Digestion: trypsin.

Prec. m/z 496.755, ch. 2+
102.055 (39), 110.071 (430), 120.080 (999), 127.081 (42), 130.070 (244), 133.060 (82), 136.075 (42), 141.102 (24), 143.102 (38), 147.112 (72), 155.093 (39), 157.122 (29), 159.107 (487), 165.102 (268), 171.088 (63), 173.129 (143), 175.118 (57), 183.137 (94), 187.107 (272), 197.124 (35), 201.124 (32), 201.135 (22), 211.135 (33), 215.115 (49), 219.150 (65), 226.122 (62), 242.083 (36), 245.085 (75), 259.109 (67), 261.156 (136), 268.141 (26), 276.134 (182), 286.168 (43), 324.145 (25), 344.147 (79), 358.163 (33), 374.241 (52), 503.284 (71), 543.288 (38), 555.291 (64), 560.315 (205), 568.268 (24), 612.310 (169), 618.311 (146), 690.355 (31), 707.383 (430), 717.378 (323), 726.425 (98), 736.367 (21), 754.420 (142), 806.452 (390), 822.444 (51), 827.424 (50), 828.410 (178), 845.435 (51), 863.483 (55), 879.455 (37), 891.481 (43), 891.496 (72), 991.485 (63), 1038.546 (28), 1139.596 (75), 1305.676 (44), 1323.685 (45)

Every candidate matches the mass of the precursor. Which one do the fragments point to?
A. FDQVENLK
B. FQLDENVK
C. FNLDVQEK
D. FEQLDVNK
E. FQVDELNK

Result: E, FQVDELNK.

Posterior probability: 99%
Peak labels:
147.112 → y(1)
261.156 → y(2)
374.241 → y(3)
503.284 → y(4)
618.311 → y(5)
717.378 → y(6)
845.435 → y(7)
276.134 → b(2)
827.424 → y(7)-18
828.410 → y(7)-17
259.109 → b(2)-17
344.147 → int(VDE)
358.163 → int(DEL)
102.055 → imm(E)
120.080 → imm(F)